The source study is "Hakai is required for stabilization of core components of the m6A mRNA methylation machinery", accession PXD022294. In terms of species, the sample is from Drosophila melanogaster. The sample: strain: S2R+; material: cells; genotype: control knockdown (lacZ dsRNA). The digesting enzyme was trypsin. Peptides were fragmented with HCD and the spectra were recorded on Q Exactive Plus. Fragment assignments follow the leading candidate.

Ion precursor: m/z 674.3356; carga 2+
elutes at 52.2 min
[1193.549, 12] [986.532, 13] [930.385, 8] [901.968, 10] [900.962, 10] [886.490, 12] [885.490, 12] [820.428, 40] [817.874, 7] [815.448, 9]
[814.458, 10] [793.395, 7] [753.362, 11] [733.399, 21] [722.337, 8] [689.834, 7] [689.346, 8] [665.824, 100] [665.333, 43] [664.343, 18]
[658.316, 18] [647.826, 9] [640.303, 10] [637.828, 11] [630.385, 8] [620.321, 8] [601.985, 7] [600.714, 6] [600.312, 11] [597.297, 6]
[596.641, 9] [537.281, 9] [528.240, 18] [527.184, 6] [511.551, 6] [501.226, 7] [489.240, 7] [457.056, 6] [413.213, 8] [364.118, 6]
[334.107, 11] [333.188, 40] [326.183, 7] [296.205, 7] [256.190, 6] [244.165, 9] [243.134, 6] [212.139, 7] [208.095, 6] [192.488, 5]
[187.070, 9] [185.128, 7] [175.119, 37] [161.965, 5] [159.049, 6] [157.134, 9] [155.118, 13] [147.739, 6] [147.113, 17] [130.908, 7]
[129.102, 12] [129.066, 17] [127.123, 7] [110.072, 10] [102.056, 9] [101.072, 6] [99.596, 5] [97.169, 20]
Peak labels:
175.119: y1+
537.281: y4+
733.399: y6+
820.428: y7+
1193.549: y11+
155.118: b1+
212.139: b2+
326.183: b3+
413.213: b4+
528.240: b5+
793.395: b8-H2O+
127.123: a1+
665.333: precursor-H2O++
665.824: precursor-NH3++
101.072: Imm-Q
ID: [Delta:H(2)C(2)]-KGNSDSPVFSQR (prob. 0.90)
Modified residues: an acetaldehyde adduct on the N-terminus; Monoisotopic mass: 1346.6579 Da; Measured neutral mass: 1346.657 Da; Order taken from the database: P7-V8, F9-Q11